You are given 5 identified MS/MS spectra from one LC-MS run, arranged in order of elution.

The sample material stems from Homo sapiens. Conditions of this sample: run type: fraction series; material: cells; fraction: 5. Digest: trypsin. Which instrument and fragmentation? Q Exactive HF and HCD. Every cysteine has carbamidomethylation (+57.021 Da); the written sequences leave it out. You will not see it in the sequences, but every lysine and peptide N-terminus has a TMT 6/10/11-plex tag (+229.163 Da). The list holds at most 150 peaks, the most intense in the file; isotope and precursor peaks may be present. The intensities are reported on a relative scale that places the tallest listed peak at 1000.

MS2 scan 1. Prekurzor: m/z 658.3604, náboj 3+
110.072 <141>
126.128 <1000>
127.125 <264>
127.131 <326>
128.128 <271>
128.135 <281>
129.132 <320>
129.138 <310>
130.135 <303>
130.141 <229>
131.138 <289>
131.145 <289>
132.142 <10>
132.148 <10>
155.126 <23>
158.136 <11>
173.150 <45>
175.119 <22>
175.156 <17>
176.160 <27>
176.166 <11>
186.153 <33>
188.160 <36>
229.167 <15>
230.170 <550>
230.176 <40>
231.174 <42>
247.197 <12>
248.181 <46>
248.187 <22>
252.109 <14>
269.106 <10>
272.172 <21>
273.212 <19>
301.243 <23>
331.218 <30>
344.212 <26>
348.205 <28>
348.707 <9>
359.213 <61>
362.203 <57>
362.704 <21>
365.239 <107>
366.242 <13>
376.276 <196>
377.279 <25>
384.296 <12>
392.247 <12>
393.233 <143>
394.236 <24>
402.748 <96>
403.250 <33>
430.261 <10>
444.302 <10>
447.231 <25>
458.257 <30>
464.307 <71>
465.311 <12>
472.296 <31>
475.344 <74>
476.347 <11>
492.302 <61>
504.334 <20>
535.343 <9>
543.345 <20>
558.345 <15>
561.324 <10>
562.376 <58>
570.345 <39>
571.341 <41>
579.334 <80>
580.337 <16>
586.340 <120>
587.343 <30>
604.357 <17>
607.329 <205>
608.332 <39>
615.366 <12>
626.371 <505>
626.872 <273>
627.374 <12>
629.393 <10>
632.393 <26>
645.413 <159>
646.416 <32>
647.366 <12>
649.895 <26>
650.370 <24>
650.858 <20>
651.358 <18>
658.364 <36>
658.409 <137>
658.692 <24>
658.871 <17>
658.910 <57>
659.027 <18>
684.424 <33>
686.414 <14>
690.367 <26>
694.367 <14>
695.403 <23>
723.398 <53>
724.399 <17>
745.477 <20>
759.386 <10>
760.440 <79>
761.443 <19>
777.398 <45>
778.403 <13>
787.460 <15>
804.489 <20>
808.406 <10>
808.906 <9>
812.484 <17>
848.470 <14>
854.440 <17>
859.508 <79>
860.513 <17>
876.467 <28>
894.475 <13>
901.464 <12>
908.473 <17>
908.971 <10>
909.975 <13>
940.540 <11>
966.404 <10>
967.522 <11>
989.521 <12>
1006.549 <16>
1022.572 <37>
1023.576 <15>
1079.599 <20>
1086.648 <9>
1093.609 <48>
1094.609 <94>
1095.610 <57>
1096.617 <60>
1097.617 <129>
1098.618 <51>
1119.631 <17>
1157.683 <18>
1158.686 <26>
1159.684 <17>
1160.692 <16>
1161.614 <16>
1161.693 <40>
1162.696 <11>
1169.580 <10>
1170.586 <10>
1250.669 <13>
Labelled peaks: reporter at 126.128, intact tag at 230.170, reporter at 127.131, reporter at 129.132, reporter at 129.138, reporter at 130.135, reporter at 131.145, reporter at 131.138, reporter at 128.135, reporter at 128.128, reporter at 127.125, reporter at 130.141, y1 at 376.276, imm H at 110.072, b3 at 586.340, y5++ at 402.748, b1 at 359.213, b4++ at 362.203, b4 at 723.398, intact tag iso1 at 231.174, y5++ iso1 at 403.250, b2 at 472.296, a1 at 331.218, b3 iso1 at 587.343, y1 iso1 at 377.279, a4 at 695.403, b4++ iso1 at 362.704, y5 at 804.489, y8 at 1119.631, b4 iso1 at 724.399, b5 at 854.440, y7 at 1006.549, y5-NH3 at 787.460, a3 at 558.345, y4-NH3 at 686.414, y10++ at 694.367, y9 at 1250.669, y7-NH3 at 989.521, b6 at 967.522, a2 at 444.302, b8 iso1 at 1170.586, reporter iso1 at 132.142, y3-NH3 at 629.393, reporter iso1 at 132.148, b8 at 1169.580
Candidates, best first: {"ELNHMLSDTGNRK": "99%"}
Theoretical neutral mass: 1972.0566 Da
Source protein: Protein S100-A16 (S100A16, Q96FQ6)

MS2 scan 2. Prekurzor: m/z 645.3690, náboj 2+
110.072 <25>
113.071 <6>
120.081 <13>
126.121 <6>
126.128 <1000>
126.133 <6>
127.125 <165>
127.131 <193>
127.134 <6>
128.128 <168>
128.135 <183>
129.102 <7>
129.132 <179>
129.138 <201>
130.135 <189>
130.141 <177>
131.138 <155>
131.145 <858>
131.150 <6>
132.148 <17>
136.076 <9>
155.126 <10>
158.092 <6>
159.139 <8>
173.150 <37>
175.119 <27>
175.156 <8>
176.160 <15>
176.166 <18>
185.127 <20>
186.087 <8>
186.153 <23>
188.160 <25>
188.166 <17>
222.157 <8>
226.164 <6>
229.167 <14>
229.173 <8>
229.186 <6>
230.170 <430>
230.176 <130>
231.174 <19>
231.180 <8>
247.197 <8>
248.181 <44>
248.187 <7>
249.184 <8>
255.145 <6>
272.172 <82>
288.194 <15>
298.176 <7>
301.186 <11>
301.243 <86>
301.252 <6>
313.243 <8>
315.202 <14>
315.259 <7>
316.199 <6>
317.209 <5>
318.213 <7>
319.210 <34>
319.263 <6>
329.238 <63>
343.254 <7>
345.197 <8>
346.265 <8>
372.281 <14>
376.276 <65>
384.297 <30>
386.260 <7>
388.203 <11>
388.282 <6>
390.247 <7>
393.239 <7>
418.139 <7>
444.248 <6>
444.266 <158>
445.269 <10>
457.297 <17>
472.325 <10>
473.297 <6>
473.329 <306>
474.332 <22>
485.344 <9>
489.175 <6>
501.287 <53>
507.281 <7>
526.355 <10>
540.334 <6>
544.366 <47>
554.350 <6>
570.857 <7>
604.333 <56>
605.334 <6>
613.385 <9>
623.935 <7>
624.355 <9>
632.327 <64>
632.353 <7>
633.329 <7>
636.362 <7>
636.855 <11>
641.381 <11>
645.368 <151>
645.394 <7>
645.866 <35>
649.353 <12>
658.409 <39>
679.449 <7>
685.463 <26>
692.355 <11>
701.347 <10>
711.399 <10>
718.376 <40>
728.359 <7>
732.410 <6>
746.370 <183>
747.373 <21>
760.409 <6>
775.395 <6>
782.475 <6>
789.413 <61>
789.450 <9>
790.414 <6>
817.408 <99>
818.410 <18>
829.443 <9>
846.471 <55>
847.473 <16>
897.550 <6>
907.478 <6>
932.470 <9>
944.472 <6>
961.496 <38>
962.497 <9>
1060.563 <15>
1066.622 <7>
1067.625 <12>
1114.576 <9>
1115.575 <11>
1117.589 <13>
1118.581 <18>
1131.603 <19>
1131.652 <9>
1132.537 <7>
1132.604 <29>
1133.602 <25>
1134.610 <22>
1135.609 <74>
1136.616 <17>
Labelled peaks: reporter at 126.128, reporter at 131.145, intact tag at 230.170, y2 at 473.329, reporter at 129.138, reporter at 127.131, reporter at 130.135, reporter at 128.135, b5 at 746.370, reporter at 129.132, reporter at 130.141, reporter at 128.128, reporter at 127.125, b2 at 444.266, reporter at 131.138, precursor++ at 645.368, b6 at 817.408, a1 at 301.243, y1 at 376.276, b4 at 632.327, b1 at 329.238, a6 at 789.413, a4 at 604.333, y6 at 846.471, b3 at 501.287, y3 at 544.366, a5 at 718.376, y4 at 658.409, y7 at 961.496, precursor++ iso1 at 645.866, y2 iso1 at 474.332, b5 iso1 at 747.373, intact tag iso1 at 231.174, b6 iso1 at 818.410, reporter iso1 at 132.148, y6 iso1 at 847.473, precursor-NH3++ at 636.855, y4-NH3 at 641.381, y3-H2O at 526.355, b2 iso1 at 445.269, y5 at 789.450, y7 iso1 at 962.497, y6-NH3 at 829.443, int(NA) at 186.087, b4 iso1 at 633.329, b5-H2O at 728.359, precursor-H2O++ at 636.362, int(DGMN) at 418.139, a6 iso1 at 790.414, reporter at 131.150, y7-NH3 at 944.472, reporter at 127.134, a4 iso1 at 605.334, a3 at 473.297, reporter at 126.121, reporter at 126.133, int(NA-CO) at 158.092
Candidates, best first: {"VDGMNAPK": "99%"}
Theoretical neutral mass: 1288.7215 Da
Source protein: Eukaryotic translation initiation factor 4B (EIF4B, P23588)

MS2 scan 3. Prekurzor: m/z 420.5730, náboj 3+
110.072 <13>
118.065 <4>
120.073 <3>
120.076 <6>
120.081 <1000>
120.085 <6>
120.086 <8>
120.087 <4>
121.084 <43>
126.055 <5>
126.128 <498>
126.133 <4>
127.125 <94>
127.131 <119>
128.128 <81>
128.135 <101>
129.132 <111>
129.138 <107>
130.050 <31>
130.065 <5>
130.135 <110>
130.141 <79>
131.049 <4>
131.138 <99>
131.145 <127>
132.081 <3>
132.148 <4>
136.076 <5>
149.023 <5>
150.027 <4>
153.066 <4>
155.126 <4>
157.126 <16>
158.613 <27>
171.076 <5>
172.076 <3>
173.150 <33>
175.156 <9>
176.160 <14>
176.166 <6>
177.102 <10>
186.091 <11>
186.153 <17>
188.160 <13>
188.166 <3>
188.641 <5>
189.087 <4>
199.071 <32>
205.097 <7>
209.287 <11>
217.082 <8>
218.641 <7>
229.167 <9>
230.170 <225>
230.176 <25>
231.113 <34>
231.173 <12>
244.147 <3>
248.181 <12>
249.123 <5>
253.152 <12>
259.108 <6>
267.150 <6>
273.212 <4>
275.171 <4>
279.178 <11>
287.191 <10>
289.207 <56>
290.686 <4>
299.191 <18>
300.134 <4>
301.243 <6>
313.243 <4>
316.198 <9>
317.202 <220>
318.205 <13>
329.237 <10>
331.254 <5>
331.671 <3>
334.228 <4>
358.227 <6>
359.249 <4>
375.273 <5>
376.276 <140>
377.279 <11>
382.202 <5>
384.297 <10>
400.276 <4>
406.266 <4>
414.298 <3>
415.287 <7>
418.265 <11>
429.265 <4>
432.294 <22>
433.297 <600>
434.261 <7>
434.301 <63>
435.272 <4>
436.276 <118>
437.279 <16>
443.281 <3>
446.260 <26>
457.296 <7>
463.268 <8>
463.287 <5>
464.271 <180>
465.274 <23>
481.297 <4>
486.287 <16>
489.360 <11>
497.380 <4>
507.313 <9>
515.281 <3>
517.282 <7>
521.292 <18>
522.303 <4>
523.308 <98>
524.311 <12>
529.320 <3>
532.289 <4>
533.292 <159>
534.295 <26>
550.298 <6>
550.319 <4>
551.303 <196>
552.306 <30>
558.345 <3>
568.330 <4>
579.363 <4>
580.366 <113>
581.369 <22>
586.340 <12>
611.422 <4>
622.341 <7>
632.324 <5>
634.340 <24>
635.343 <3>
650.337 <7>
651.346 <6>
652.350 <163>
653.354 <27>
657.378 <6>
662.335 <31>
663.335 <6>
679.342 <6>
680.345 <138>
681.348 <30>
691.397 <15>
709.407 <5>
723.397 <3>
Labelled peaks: imm F at 120.081, y2 at 433.297, reporter at 126.128, intact tag at 230.170, b1 at 317.202, b3 at 551.303, b2 at 464.271, a4 at 652.350, b3-H2O at 533.292, y1 at 376.276, b4 at 680.345, reporter at 131.145, reporter at 127.131, a2 at 436.276, y3 at 580.366, reporter at 129.132, reporter at 130.135, reporter at 129.138, reporter at 128.135, reporter at 131.138, a3 at 523.308, reporter at 127.125, reporter at 128.128, reporter at 130.141, y2 iso1 at 434.301, a1 at 289.207, int(SE-H2O) at 199.071, b4-H2O at 662.335, b4 iso1 at 681.348, b3 iso1 at 552.306, a4 iso1 at 653.354, b2-H2O at 446.260, b3-H2O iso1 at 534.295, b2 iso1 at 465.274, y3 iso1 at 581.369, a2 iso1 at 437.279, y4-H2O at 691.397, b1 iso1 at 318.205, a3 iso1 at 524.311, intact tag iso1 at 231.173, y1 iso1 at 377.279, int(FG-CO) at 177.102, int(SE) at 217.082, int(FG) at 205.097, y2-H2O at 415.287, b4-H2O iso1 at 663.335, y4 at 709.407, y1++ at 188.641, y3++ at 290.686, reporter at 126.133, y1-NH3 at 359.249, reporter iso1 at 132.148, int(SE-CO) at 189.087
Candidates, best first: {"SFSEFGK": "99%"}
Theoretical neutral mass: 1258.6963 Da
Source protein: Heterogeneous nuclear ribonucleoprotein R (HNRNPR, O43390)

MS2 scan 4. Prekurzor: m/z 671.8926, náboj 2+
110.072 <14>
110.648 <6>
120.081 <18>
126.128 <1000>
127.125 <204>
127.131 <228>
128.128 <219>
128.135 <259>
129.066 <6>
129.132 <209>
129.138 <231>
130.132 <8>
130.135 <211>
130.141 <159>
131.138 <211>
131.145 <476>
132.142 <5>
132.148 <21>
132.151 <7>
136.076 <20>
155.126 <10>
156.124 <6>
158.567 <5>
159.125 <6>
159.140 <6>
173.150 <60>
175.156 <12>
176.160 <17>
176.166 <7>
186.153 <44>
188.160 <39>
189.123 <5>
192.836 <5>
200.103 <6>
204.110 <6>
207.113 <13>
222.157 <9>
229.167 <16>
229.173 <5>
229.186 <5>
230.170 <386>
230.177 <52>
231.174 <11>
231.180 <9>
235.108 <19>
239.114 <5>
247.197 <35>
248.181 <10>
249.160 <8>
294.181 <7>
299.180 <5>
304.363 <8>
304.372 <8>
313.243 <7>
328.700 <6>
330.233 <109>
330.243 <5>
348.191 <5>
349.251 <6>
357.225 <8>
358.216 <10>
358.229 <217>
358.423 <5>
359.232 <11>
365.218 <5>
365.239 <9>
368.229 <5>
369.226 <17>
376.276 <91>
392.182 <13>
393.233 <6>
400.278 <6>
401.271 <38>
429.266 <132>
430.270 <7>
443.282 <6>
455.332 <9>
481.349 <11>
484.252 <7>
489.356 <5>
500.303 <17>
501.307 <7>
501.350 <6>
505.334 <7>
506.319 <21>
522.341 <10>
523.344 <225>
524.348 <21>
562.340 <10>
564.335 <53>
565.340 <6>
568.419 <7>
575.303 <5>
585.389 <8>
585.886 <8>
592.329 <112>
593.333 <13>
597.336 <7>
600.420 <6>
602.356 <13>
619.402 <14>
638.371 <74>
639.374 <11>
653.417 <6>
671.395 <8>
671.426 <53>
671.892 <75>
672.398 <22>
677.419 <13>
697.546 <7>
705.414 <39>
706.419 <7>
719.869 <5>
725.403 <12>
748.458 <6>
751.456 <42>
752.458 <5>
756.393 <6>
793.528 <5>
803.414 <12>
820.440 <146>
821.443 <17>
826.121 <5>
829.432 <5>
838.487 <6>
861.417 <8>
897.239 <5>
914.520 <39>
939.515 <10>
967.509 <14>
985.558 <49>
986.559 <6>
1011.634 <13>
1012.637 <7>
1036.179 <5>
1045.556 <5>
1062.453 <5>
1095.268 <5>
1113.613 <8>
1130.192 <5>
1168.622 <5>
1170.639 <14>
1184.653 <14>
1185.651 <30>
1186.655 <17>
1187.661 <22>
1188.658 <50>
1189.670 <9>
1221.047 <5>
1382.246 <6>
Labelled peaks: reporter at 126.128, reporter at 131.145, intact tag at 230.170, reporter at 128.135, reporter at 129.138, reporter at 127.131, y2 at 523.344, reporter at 128.128, b1 at 358.229, reporter at 131.138, reporter at 130.135, reporter at 129.132, reporter at 127.125, reporter at 130.141, b5 at 820.440, b2 at 429.266, b3 at 592.329, a1 at 330.233, y1 at 376.276, precursor++ at 671.892, y3 at 638.371, a3 at 564.335, y6 at 985.558, y4 at 751.456, b4 at 705.414, y5 at 914.520, a2 at 401.271, precursor++ iso1 at 672.398, y2 iso1 at 524.348, y2-NH3 at 506.319, reporter iso1 at 132.148, imm Y at 136.076, int(AY) at 235.108, imm F at 120.081, b5 iso1 at 821.443, b6 at 967.509, int(AY-CO) at 207.113, b3 iso1 at 593.333, int(YLD) at 392.182, a4 at 677.419, b5-NH3 at 803.414, b1 iso1 at 359.232, intact tag iso1 at 231.174, y3 iso1 at 639.374, a6 at 939.515, reporter at 130.132, b4 iso1 at 706.419, b2 iso1 at 430.270, y2-H2O at 505.334, y6 iso1 at 986.559, a3 iso1 at 565.340, reporter iso1 at 132.142, int(AYL) at 348.191, y4 iso1 at 752.458, b3-NH3 at 575.303
Candidates, best first: {"QAYLDFK": "99%"}
Theoretical neutral mass: 1341.7698 Da
Source protein: DnaJ homolog subfamily C member 9 (DNAJC9, Q8WXX5)
Probable co-eluting peptide: YLLYGEK/2 at m/z 672.40, with y3 at 562.340, b3 at 619.402, y4 at 725.403, y5 at 838.487

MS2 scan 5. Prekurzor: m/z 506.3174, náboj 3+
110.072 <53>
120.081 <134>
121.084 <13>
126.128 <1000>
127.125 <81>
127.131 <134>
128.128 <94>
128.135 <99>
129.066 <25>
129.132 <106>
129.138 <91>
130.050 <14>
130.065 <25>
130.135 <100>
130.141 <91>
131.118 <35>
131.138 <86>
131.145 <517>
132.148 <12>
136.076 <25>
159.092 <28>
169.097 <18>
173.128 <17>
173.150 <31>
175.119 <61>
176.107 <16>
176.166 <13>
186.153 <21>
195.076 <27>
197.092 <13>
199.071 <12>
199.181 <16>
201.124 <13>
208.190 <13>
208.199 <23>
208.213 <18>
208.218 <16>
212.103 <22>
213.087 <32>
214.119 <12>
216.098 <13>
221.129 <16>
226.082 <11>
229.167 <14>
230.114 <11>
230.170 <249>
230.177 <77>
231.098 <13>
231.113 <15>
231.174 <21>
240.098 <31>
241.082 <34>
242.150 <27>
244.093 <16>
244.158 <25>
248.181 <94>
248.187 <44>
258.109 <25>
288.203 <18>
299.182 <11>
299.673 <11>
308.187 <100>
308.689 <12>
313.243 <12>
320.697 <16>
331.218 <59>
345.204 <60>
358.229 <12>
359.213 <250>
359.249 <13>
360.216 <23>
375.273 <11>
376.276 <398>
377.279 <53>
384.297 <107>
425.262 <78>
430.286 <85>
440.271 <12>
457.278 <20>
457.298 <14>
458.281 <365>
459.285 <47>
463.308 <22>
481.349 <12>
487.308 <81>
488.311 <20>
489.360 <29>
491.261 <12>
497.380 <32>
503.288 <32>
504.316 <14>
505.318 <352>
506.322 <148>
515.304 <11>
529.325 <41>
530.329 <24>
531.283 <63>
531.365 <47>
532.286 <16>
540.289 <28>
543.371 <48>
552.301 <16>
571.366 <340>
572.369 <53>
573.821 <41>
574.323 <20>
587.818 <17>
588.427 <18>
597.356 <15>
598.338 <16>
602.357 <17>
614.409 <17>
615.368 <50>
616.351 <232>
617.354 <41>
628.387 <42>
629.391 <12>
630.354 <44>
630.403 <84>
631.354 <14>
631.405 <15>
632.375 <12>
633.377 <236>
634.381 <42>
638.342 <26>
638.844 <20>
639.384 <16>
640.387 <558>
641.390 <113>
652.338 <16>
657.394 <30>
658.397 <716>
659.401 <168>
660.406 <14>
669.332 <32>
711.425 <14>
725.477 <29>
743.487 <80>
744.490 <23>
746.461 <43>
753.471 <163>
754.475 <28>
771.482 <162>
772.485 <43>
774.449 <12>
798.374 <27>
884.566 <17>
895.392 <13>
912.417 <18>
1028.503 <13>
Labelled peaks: reporter at 126.128, b4 at 658.397, b4-H2O at 640.387, reporter at 131.145, y1 at 376.276, b2 at 458.281, b3 at 571.366, b1 at 359.213, intact tag at 230.170, y3 at 633.377, y3-NH3 at 616.351, b4 iso1 at 659.401, b5-H2O at 753.471, b5 at 771.482, reporter at 127.131, b4-H2O iso1 at 641.390, reporter at 129.132, reporter at 130.135, y3-H2O++ at 308.187, reporter at 128.135, reporter at 128.128, reporter at 130.141, reporter at 129.138, reporter at 131.138, a2 at 430.286, a4 at 630.403, y2-H2O at 487.308, reporter at 127.125, a5 at 743.487, a1 at 331.218, b3 iso1 at 572.369, y1 iso1 at 377.279, y3-H2O at 615.368, a3 at 543.371, b2 iso1 at 459.285, y4 at 746.461, b5 iso1 at 772.485, y3 iso1 at 634.381, y3-NH3 iso1 at 617.354, int(QE-H2O) at 240.098, b5-H2O iso1 at 754.475, int(LQ) at 242.150, y2-H2O++ at 244.158, int(QE) at 258.109, a5 iso1 at 744.490, b1 iso1 at 360.216, y2-H2O iso1 at 488.311, b6 at 884.566, int(LS-CO) at 173.128, a4 iso1 at 631.405, b4 iso2 at 660.406, y1-NH3 at 359.249, int(LS) at 201.124, reporter iso1 at 132.148, y3-H2O++ iso1 at 308.689, b2-H2O at 440.271, int(QE-CO) at 230.114
Candidates, best first: {"EVLSLLQEK": "99%"}
Theoretical neutral mass: 1515.9278 Da
Source protein: Monofunctional C1-tetrahydrofolate synthase, mitochondrial (MTHFD1L, Q6UB35)